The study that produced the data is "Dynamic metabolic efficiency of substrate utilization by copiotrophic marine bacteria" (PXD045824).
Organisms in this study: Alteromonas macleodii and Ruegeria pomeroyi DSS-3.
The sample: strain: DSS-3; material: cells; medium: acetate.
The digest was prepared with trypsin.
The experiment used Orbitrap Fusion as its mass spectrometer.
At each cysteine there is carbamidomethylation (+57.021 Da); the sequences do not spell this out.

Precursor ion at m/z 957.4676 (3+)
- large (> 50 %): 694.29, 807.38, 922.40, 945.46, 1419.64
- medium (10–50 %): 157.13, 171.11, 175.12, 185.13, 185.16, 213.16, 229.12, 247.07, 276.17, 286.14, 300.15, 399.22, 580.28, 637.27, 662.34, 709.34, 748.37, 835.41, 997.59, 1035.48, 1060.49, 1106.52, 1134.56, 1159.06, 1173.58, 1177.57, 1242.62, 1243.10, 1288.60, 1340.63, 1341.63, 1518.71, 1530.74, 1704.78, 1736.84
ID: AVESPAPNRPDPDALYAALDLGTNSCR [highly likely]
Modified residues: only the fixed ones
Molecular formula: C121H192N36O43S
Calculated monoisotopic mass: 2869.3665 Da
Intensity explained: 59%
From protein: Phosphatase, Ppx/GppA family (SPO1859, Q5LSA9)
Order taken from the database: A1-V2, S4-D11, P12-A14, T23-C26
Peak identities:
694.29: y6+
922.40: y8+
807.38: y7+
1106.52: y10+
171.11: b2+
1177.57: y11+
286.14: internal DLG
1035.48: y9+
300.15: b3+
175.12: y1+
637.27: y5+
1530.74: b15+
399.22: internal LDLG
748.37: b8-H2O+
709.34: b14++
185.13: internal AL
1134.56: b11+
229.12: internal VE
1341.63: y25-H2O++
157.13: internal AL-CO
1340.63: y12+
580.28: y11-H2O++